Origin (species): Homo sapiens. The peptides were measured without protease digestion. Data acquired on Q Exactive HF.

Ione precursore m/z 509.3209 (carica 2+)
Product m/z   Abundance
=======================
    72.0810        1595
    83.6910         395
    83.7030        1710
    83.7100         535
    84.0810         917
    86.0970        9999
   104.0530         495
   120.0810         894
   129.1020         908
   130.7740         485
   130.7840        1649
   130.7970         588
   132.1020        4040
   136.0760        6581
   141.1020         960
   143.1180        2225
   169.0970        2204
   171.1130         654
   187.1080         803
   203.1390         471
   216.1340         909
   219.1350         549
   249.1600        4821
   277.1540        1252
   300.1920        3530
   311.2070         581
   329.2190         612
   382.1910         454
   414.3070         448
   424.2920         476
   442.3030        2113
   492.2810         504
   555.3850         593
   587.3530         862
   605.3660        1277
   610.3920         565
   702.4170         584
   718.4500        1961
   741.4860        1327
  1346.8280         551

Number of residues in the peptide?
The peptide has 9 residues.

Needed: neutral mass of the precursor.
M = (m/z − 1.00728) × 2 = 1016.627 Da.

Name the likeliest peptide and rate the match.
YLSKIIPAL
Confidence: high, 99%

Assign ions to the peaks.
84.0810 imm K-17, 86.0970 imm L/I, 132.1020 y1, 136.0760 imm Y, 141.1020 int(PA-28), 169.0970 int(PA), 203.1390 y2, 216.1340 int(SK), 249.1600 a2, 277.1540 b2, 300.1920 y3, 311.2070 int(LSK-18), 329.2190 int(LSK), 442.3030 int(LSKI), 492.2810 b4, 587.3530 b5-18, 605.3660 b5, 718.4500 b6, 741.4860 y7

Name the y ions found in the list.
y1, y2, y3 and y7.